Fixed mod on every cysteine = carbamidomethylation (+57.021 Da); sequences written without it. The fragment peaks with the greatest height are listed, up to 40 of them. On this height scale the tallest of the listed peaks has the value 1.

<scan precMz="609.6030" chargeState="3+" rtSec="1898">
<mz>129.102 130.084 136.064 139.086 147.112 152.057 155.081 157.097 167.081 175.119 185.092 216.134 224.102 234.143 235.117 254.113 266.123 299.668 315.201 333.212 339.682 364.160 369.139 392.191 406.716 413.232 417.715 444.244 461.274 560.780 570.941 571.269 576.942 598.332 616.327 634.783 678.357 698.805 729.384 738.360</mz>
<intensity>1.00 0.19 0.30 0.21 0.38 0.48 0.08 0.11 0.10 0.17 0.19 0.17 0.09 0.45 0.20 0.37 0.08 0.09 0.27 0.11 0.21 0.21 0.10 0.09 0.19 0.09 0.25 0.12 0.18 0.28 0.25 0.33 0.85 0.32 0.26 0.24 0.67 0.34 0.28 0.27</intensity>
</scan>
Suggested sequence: S(+79.97)PSDEYKDNLHQVSK
Chance of being right: 70%
Close rivals: SPS(+79.97)DEYKDNLHQVSK - 30%
The fragments leave the site open.
Observed mass: 1825.787 Da
Explained peaks for the leading candidate: y1-H2O (129.10), parent-H3PO4^3 (576.94), y2 (234.14), y1 (147.11), b3-H3PO4 (254.11), b12-H3PO4^2 (698.81), y5 (598.33), y12^2 (738.36), y3-H2O (315.20), y10^2 (616.33), b11-H3PO4^2 (634.78), PS internal (185.09), y1-NH3 (130.08), y4 (461.27), y2-H2O (216.13), y4-NH3 (444.24), y3 (333.21), PS-CO internal (157.10), b2-H3PO4 (167.08), b4-H3PO4 (369.14), y5^2 (299.67), y7^2 (413.23), HQ internal (266.12)

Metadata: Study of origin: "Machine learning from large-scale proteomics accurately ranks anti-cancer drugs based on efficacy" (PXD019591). In terms of species, the sample is from Homo sapiens. Recorded for this sample: material: cancer cell line. Protein digestion was performed with trypsin. Run on Q Exactive Plus.